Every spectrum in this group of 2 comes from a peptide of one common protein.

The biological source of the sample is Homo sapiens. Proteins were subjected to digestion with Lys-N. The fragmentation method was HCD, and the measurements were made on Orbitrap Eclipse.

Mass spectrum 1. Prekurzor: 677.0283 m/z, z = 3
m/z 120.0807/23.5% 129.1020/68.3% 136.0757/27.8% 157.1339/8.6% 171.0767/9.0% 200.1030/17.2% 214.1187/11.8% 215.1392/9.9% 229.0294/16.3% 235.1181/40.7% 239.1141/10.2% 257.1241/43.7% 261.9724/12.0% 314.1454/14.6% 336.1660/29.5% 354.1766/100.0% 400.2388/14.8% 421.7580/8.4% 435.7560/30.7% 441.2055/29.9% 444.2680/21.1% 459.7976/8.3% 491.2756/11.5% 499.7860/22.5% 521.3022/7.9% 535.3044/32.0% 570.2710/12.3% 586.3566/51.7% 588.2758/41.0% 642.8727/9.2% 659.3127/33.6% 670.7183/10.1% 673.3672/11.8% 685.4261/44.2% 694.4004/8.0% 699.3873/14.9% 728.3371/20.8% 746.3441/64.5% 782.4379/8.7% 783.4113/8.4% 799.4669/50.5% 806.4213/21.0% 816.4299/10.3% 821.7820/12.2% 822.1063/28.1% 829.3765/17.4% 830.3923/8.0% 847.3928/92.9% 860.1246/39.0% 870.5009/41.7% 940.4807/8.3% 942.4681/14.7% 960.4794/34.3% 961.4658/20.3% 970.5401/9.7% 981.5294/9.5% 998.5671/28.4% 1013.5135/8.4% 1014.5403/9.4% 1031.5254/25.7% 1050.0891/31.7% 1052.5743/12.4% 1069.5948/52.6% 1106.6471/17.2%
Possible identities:
1. KSLTGVVNAQALTSAFSPHT - 99%
Explained peaks: immonium F (120.0807) | internal AQ (200.1030) | internal VN (214.1187) | internal LT (215.1392) | internal PH (235.1181) | y2-H2O (239.1141) | y2 (257.1241) | internal NAQ (314.1454) | y3-H2O (336.1660) | y3 (354.1766) | b8++ (400.2388) | b9++ (435.7560) | y4 (441.2055) | b10-NH3++ (491.2756) | b10++ (499.7860) | b11++ (535.3044) | y5-H2O (570.2710) | b6 (586.3566) | y5 (588.2758) | y6 (659.3127) | b7 (685.4261) | y7-H2O (728.3371) | y7 (746.3441) | b8-NH3 (782.4379) | b8 (799.4669) | y8-H2O (829.3765) | y8 (847.3928) | b9 (870.5009) | y9-H2O (942.4681) | y9 (960.4794) | b10-NH3 (981.5294) | b10 (998.5671) | y10-H2O (1013.5135) | y10 (1031.5254) | b11-NH3 (1052.5743) | b11 (1069.5948)

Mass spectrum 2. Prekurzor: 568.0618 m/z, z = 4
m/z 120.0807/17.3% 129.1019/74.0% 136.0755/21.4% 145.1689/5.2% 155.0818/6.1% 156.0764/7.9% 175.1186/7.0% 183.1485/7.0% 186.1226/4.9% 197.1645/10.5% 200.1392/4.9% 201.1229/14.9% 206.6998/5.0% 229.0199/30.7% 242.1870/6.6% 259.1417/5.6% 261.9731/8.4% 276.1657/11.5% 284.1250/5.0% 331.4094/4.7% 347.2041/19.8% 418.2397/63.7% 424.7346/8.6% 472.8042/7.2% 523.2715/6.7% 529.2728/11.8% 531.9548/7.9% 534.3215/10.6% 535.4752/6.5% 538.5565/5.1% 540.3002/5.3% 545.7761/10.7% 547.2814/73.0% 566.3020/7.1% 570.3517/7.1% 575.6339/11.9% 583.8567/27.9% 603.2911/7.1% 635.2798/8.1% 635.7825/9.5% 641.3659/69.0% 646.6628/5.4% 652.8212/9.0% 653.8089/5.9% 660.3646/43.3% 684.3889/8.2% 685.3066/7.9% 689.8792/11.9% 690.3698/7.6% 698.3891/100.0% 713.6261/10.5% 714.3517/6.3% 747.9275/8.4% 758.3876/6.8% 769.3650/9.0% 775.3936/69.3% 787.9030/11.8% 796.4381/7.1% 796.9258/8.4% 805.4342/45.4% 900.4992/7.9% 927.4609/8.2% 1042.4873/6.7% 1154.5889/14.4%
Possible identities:
1. KLQVVGRAGTGVDNVDLEAATR - 99%
Explained peaks: y1 (175.1186) | b2 (242.1870) | y2-NH3 (259.1417) | y2 (276.1657) | y3 (347.2041) | y4 (418.2397) | y5-H2O (529.2728) | b11++ (534.3215) | y5 (547.2814) | b12++ (583.8567) | b13++ (641.3659) | y6 (660.3646) | b14-NH3++ (689.8792) | b14++ (698.3891) | b15++ (747.9275) | y7 (775.3936) | b16-H2O++ (796.4381) | b16-NH3++ (796.9258) | b16++ (805.4342)

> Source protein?
D-3-phosphoglycerate dehydrogenase (PHGDH, O43175).

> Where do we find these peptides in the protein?
KLQVVGRAGTGVDNVDLEAATR (69-90), KSLTGVVNAQALTSAFSPHT (310-329).

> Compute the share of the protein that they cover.
8% of the sequence (42 out of 533 residues).